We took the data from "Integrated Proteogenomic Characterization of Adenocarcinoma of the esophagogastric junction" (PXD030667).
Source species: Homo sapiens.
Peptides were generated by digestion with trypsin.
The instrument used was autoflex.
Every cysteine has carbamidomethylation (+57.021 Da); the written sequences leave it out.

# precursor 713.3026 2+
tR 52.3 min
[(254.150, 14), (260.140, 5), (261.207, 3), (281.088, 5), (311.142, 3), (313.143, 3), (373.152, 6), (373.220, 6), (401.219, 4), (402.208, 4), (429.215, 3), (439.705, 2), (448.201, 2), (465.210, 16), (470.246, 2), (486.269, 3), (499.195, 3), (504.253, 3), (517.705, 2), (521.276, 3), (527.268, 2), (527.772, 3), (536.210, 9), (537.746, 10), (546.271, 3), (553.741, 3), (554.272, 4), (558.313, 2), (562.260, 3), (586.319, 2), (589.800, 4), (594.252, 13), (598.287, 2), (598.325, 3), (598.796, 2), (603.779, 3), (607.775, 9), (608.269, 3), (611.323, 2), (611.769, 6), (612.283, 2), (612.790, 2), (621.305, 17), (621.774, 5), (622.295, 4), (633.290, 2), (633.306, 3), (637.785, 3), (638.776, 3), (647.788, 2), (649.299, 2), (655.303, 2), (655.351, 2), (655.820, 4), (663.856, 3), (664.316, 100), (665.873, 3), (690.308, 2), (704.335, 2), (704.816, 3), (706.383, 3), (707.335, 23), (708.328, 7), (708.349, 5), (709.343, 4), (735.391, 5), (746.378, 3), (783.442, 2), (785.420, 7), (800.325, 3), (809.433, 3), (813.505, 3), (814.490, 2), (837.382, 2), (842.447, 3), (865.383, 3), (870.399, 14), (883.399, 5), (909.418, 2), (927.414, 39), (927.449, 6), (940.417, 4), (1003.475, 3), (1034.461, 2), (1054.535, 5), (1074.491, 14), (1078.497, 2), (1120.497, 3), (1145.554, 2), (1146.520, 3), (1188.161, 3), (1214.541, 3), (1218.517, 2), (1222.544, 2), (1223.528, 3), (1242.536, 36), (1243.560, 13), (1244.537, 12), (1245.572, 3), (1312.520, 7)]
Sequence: IS[Phospho]AFGYLECSAK [0.99]
Mods: phosphorylation on S2; Precursor mass error: -9.9 ppm; Matched intensity: 48%; Organism: Homo sapiens; Observed mass: 1424.591 Da
Peak annotations: {"b3-H3PO4": 254.15, "b2": 281.09, "b4-H3PO4": 401.22, "y4": 465.21, "b4": 499.20, "y9^2+": 537.75, "y5": 594.25, "y11-H3PO4^2+": 607.78, "b6-H3PO4": 621.31, "prec-H3PO4^2+": 664.32, "y6-NH3": 690.31, "y6": 707.34, "y7": 870.40, "y8": 927.41, "y9": 1074.49, "y11-H3PO4": 1214.54, "y11": 1312.52}